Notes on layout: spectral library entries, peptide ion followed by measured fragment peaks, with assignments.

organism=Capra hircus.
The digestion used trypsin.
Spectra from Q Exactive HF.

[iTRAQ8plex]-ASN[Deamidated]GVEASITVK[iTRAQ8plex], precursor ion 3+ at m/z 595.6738
m/z 451.314 I 100 "y1"
m/z 635.326 I 77 "b4"
m/z 734.394 I 66 "b5"
m/z 651.430 I 57 "y3"
m/z 863.436 I 51 "b6"
m/z 578.304 I 51 "b3"
m/z 376.245 I 50 "b1"
m/z 550.382 I 42 "y2"
m/z 1003.496 I 41 "b8-H2O"
m/z 173.128 I 40 "int. SI-CO"
m/z 102.055 I 37 "imm(E)"
m/z 201.182 I 35
m/z 472.765 I 30
m/z 203.183 I 29
m/z 444.255 I 29
m/z 219.192 I 28
m/z 221.194 I 26
m/z 508.301 I 24
m/z 147.109 I 24
m/z 463.277 I 22 "b2"
m/z 1021.510 I 19 "b8"
m/z 934.473 I 19 "b7"
m/z 305.208 I 18 "whole tag"
m/z 706.400 I 17 "a5"
m/z 205.190 I 16
m/z 183.076 I 15
m/z 145.100 I 14
m/z 223.201 I 13
m/z 252.098 I 12
m/z 141.091 I 12
m/z 617.313 I 10 "b4-H2O"
m/z 885.521 I 9
m/z 149.117 I 9
m/z 129.102 I 9 "int. GV-CO"
m/z 522.299 I 9
m/z 367.700 I 9
m/z 201.124 I 8 "int. SI"
m/z 143.108 I 8
m/z 270.109 I 8
m/z 386.739 I 8
m/z 432.221 I 7
m/z 284.160 I 7 "int. SIT-H2O"
m/z 851.549 I 7 "y5"
m/z 163.113 I 7
m/z 835.439 I 6 "a6"
m/z 139.086 I 6
m/z 159.103 I 6
m/z 445.266 I 6 "b2-H2O"
m/z 215.143 I 6
m/z 481.287 I 6
m/z 716.383 I 6 "b5-H2O"
m/z 229.118 I 6 "int. VE"
m/z 993.514 I 5 "a8"
m/z 353.703 I 5
m/z 133.043 I 5
m/z 764.522 I 5 "y4"
m/z 395.259 I 5
m/z 141.104 I 5
m/z 607.317 I 5
m/z 110.071 I 5
m/z 302.169 I 5 "int. SIT"
m/z 157.097 I 5 "int. GV"
m/z 450.311 I 5
m/z 418.292 I 5
Confidence: 99%

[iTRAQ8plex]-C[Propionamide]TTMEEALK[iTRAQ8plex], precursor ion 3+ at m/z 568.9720
m/z 451.316 I 100 "y1"
m/z 102.055 I 59 "imm(E)"
m/z 104.053 I 51 "imm(M)"
m/z 681.350 I 45 "b3"
m/z 663.342 I 41 "b3-H2O"
m/z 201.182 I 38
m/z 564.399 I 38 "y2"
m/z 479.255 I 36 "b1"
m/z 219.192 I 34
m/z 941.430 I 33 "b5"
m/z 332.173 I 32
m/z 812.393 I 28 "b4"
m/z 203.184 I 25
m/z 147.109 I 23
m/z 153.108 I 22
m/z 221.194 I 22
m/z 305.209 I 20 "whole tag"
m/z 374.230 I 18 "y4-NH3 2+"
m/z 580.300 I 18 "b2"
m/z 1070.478 I 17 "b6"
m/z 145.100 I 17
m/z 261.091 I 17 "int. ME"
m/z 259.093 I 16 "int. EE"
m/z 635.440 I 15 "y3"
m/z 141.091 I 15
m/z 323.169 I 12
m/z 562.289 I 12 "b2-H2O"
m/z 637.324 I 11
m/z 241.082 I 11 "int. EE-H2O"
m/z 233.096 I 10 "int. TM"
m/z 229.137 I 9
m/z 185.092 I 9
m/z 784.392 I 8 "a4"
m/z 143.104 I 8
m/z 645.328 I 8
m/z 163.112 I 8
m/z 110.071 I 8
m/z 157.097 I 8
m/z 764.479 I 7 "y4"
m/z 129.102 I 7
m/z 794.374 I 7 "b4-H2O"
m/z 157.133 I 7
m/z 653.356 I 7 "a3"
m/z 215.121 I 7
m/z 205.191 I 6
m/z 147.059 I 6
m/z 139.087 I 6
m/z 1141.514 I 6 "b7"
m/z 350.690 I 6
m/z 205.101 I 6 "int. TM-CO"
m/z 141.104 I 5
m/z 913.436 I 5 "a5"
m/z 457.267 I 5
m/z 173.092 I 5
m/z 130.086 I 5
m/z 475.276 I 5
m/z 226.134 I 5
m/z 282.703 I 5 "y2 2+"
m/z 167.082 I 5
m/z 450.314 I 5
m/z 619.317 I 5
m/z 223.201 I 5
m/z 159.104 I 5
m/z 270.655 I 5
Confidence: 90%